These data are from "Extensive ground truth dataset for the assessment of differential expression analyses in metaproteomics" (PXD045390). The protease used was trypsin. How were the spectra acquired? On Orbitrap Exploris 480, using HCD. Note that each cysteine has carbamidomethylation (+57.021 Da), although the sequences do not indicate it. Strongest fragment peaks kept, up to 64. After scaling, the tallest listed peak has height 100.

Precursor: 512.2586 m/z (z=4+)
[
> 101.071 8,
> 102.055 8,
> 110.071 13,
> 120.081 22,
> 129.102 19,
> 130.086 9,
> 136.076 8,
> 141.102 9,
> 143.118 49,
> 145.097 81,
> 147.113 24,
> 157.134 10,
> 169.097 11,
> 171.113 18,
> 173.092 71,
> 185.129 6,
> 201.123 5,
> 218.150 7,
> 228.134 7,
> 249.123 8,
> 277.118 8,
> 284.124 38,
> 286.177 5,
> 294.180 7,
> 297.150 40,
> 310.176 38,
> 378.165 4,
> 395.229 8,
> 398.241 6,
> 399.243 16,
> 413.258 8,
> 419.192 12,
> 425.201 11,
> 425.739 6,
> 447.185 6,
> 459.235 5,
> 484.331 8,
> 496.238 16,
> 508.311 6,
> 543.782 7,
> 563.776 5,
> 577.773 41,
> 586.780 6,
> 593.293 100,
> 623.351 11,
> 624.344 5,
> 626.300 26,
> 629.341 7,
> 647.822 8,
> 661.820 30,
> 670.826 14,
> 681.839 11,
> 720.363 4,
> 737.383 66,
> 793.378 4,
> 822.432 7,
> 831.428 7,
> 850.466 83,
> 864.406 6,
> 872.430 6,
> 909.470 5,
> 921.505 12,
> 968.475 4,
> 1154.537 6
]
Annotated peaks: y1 +K at 147.113 | y2 +Y at 310.176 | y3 +D at 425.201 | y4 +A at 496.238 | y5 +P at 593.293 | y5++ at 297.150 | b11++ at 586.780 | b13++ +PA at 670.826 | y1-H2O at 129.102 | y1-NH3 at 130.086 | b4-H2O at 459.235 | b6-H2O at 629.341 | b9-H2O at 968.475 | b11-H2O at 1154.537 | b11-H2O++ at 577.773 | b12-H2O++ at 626.300 | b13-H2O++ at 661.820 | a1 at 102.055 | internal GEP at 284.124 | internal PADY at 447.185 | immonium H at 110.071 | immonium Y at 136.076
Match: EPLHGIAMHGEPALPADYK
Conf.: very likely, 90%
Runners-up: none found
Molecular formula: C92H140N24O27S; Matched intensity: 42%; Termini: one end was not made by the enzyme; Stretches of unproven order: E1-E11, P12-A13